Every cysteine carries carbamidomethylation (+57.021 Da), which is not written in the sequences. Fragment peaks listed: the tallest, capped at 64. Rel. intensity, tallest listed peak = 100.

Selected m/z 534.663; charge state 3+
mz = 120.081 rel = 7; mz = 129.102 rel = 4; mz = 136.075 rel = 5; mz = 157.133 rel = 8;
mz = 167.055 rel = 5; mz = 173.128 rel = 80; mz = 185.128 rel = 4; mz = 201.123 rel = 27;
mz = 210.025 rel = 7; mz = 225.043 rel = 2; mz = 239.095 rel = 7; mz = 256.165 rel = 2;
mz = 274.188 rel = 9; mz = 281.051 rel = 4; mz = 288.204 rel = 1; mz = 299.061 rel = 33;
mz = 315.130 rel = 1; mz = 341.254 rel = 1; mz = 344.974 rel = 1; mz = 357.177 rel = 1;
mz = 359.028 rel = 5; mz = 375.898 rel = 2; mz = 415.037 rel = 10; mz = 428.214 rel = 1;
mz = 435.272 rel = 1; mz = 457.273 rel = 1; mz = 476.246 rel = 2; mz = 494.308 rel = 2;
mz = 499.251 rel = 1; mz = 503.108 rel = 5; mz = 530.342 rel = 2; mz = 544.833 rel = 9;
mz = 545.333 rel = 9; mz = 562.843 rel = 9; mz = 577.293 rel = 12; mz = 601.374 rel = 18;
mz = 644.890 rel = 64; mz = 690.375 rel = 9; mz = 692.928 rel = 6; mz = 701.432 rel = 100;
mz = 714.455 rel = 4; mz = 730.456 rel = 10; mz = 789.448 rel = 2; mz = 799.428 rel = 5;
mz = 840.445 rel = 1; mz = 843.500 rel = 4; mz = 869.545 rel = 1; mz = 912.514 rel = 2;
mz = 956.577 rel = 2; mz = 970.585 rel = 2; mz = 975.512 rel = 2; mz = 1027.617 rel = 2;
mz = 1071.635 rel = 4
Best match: SIISLTTRPVVFLR (0.99)
Share of listed intensity explained: 65% | Cleavages seen: 8 of 13 | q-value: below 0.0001 | Source protein: Vitellogenin-1 (vit-1, P55155) | Protein positions: 936-949 | Observed mass: 1600.967 Da | Order not fixed by the main ion series: S1-I2, T7-R8, P9-V11, L13-R14
Interpreted peaks:
mz = 120.081 rel = 7 annotation = Imm-F; mz = 129.102 rel = 4 annotation = none; mz = 136.075 rel = 5 annotation = none; mz = 157.133 rel = 8 annotation = none;
mz = 167.055 rel = 5 annotation = none; mz = 173.128 rel = 80 annotation = a(2); mz = 185.128 rel = 4 annotation = none; mz = 201.123 rel = 27 annotation = b(2);
mz = 210.025 rel = 7 annotation = none; mz = 225.043 rel = 2 annotation = none; mz = 239.095 rel = 7 annotation = none; mz = 256.165 rel = 2 annotation = none;
mz = 274.188 rel = 9 annotation = none; mz = 281.051 rel = 4 annotation = none; mz = 288.204 rel = 1 annotation = y(2); mz = 299.061 rel = 33 annotation = none;
mz = 315.130 rel = 1 annotation = none; mz = 341.254 rel = 1 annotation = none; mz = 344.974 rel = 1 annotation = none; mz = 357.177 rel = 1 annotation = none;
mz = 359.028 rel = 5 annotation = none; mz = 375.898 rel = 2 annotation = none; mz = 415.037 rel = 10 annotation = none; mz = 428.214 rel = 1 annotation = none;
mz = 435.272 rel = 1 annotation = y(3); mz = 457.273 rel = 1 annotation = none; mz = 476.246 rel = 2 annotation = none; mz = 494.308 rel = 2 annotation = y(8)^2;
mz = 499.251 rel = 1 annotation = none; mz = 503.108 rel = 5 annotation = none; mz = 530.342 rel = 2 annotation = none; mz = 544.833 rel = 9 annotation = y(9)^2;
mz = 545.333 rel = 9 annotation = y(9)^2 13C; mz = 562.843 rel = 9 annotation = none; mz = 577.293 rel = 12 annotation = none; mz = 601.374 rel = 18 annotation = y(10)^2;
mz = 644.890 rel = 64 annotation = y(11)^2; mz = 690.375 rel = 9 annotation = none; mz = 692.928 rel = 6 annotation = none; mz = 701.432 rel = 100 annotation = y(12)^2;
mz = 714.455 rel = 4 annotation = none; mz = 730.456 rel = 10 annotation = y(6); mz = 789.448 rel = 2 annotation = none; mz = 799.428 rel = 5 annotation = none;
mz = 840.445 rel = 1 annotation = none; mz = 843.500 rel = 4 annotation = none; mz = 869.545 rel = 1 annotation = none; mz = 912.514 rel = 2 annotation = none;
mz = 956.577 rel = 2 annotation = none; mz = 970.585 rel = 2 annotation = y(8)-NH3; mz = 975.512 rel = 2 annotation = none; mz = 1027.617 rel = 2 annotation = none;
mz = 1071.635 rel = 4 annotation = y(9)-NH3

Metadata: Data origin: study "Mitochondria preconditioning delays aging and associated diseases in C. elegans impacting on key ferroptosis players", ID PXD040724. Source organism: Caenorhabditis elegans. About 4000 worms per sample lysed with a TissueLyser II, in-solution tryptic digestion, micro-SPE clean-up, LC-MS/MS on a Q Exactive. Sample conditions: material: whole worms; extract: tryptic digest of worm lysate. Proteins were subjected to digestion with trypsin. MS/MS acquired on Q Exactive.